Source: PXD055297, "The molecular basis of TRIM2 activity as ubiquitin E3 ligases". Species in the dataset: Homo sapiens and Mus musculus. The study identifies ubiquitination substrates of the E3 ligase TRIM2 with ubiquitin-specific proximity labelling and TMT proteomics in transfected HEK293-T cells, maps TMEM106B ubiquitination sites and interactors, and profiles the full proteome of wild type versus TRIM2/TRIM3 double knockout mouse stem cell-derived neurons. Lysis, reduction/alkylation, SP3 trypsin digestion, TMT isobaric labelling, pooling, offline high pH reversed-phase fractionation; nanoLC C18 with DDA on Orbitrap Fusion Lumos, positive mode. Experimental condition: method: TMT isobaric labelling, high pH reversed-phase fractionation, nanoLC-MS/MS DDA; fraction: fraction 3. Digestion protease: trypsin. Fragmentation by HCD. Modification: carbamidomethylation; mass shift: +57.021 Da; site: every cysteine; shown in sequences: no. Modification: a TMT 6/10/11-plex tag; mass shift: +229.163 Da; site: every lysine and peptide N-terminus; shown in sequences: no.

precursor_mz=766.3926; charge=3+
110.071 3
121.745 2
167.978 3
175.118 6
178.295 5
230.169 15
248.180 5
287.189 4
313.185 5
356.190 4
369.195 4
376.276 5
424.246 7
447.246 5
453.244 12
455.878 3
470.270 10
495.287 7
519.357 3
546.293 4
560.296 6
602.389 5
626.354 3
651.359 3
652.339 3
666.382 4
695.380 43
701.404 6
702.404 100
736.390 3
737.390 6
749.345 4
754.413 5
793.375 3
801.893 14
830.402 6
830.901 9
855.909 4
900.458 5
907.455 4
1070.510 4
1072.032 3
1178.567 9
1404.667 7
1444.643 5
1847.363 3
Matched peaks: 175.118 (y1 +R); 470.270 (y4 +PPT); 695.380 (y7 +GPA); 907.455 (y9 +PD); 1178.567 (y12 +PSS); 1404.667 (y14 +PE); 287.189 (b1 +G); 424.246 (b2 +H); 495.287 (b3 +A); 737.390 (b6 +GGQ); 369.195 (b6^2+); 447.246 (b7^2+ +R); 560.296 (b9^2+ +PE); 652.339 (b11^2+ +PS); 801.893 (b14^2+ +SPD); 830.402 (b15^2+ +G); 356.190 (y3-NH3); 453.244 (y4-NH3); 793.375 (y8-NH3); 110.071 (imm H); 230.169 (intact tag); 830.901 (b15^2+ isotope)
Peptide candidates:
- GHAGGQRPEPSSPDGPAPPTR - 99%
PTMs: only the fixed ones
Molecular formula: C94[13C]4H154N31[15N]O32
Calculated mass: 2296.1511 Da
Error: +2.1 ppm
Intensity explained: 49%
Backbone bonds with an ion: 12 of 20
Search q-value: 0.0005
From protein: GTP-binding protein REM 2 (Rem2, Q8VEL9)
Protein's organism: Mus musculus
Measured neutral mass: 2296.156 Da